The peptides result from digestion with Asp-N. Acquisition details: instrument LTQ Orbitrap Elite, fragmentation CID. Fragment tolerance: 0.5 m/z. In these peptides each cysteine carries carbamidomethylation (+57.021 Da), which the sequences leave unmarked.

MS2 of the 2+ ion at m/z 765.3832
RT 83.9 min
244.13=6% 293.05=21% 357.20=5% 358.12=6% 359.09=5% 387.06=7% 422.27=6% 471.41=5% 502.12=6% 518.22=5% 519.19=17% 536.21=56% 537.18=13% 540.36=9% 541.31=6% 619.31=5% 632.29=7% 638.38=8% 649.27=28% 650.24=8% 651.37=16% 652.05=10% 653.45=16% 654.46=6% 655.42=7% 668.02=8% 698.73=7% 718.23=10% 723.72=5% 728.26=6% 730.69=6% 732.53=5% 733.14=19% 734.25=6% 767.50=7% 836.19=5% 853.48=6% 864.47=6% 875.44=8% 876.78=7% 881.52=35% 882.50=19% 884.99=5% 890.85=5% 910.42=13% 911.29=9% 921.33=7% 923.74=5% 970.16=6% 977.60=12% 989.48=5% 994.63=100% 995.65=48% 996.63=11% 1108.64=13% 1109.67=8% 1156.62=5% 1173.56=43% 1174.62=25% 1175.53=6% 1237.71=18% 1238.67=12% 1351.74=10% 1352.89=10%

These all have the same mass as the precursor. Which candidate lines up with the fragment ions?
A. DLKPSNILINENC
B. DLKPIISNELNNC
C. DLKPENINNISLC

A

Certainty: 99%
Peak identities:
293.05  y2
422.27  y3
536.21  y4
649.27  y5
875.44  y7
989.48  y8
1173.56  y10
651.37  y11++
357.20  b3
541.31  b5
655.42  b6
881.52  b8
994.63  b9
1108.64  b10
1237.71  b11
1351.74  b12
518.22  y4-H2O
519.19  y4-NH3
632.29  y5-NH3
1156.62  y10-NH3
638.38  b6-NH3
864.47  b8-NH3
977.60  b9-NH3
853.48  a8
537.18  y4 13C
650.24  y5 13C
882.50  b8 13C
995.65  b9 13C
1109.67  b10 13C
1174.62  y10 13C
1238.67  b11 13C
1352.89  b12 13C